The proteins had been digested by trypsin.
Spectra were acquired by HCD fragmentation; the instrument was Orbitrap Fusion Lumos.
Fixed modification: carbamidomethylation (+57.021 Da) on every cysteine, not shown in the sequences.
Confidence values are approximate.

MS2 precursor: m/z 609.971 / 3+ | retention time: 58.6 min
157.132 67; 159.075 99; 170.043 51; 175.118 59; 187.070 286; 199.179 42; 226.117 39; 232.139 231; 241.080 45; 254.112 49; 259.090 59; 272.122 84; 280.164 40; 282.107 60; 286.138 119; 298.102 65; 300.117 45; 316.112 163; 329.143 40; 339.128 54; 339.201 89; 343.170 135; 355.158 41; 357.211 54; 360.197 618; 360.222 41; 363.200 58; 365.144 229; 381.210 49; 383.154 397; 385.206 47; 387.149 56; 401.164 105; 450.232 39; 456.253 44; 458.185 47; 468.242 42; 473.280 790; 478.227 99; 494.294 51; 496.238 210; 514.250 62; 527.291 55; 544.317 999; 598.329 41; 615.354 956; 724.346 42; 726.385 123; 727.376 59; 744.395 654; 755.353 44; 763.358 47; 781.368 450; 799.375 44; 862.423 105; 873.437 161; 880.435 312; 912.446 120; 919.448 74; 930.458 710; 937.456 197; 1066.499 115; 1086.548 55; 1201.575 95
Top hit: DT(-h2o)TTIIDGVGEEAAIQGR
Confidence: 30%
Competing matches: DTT(-h2o)TIIDGVGEEAAIQGR [30%]; D(-h2o)TTTIIDGVGEEAAIQGR [30%]
The doubt is over which residue is modified.
Neutral mass: 1826.891 Da
Matched peaks for the leading candidate:
175.118  y1
232.139  y2
360.197  y3
473.280  y4
544.317  y5
615.354  y6
744.395  y7
873.437  y8
930.458  y9
1086.548  y11
1201.575  y12
300.117  b3
401.164  b4
514.250  b5
799.375  b8
343.170  y3-17
456.253  y4-17
527.291  y5-17
598.329  y6-17
726.385  y7-18
912.446  y9-18
282.107  b3-18
383.154  b4-18
496.238  b5-18
724.346  b7-18
781.368  b8-18
880.435  b9-18
937.456  b10-18
1066.499  b11-18
272.122  a3
159.075  int. GE-28
187.070  int. GE
241.080  int. EE-18
259.090  int. EE
286.138  int. T(-h2o)TT
298.102  int. GEE-18
316.112  int. GEE
329.143  int. DGVG
385.206  int. IDGV
387.149  int. GEEA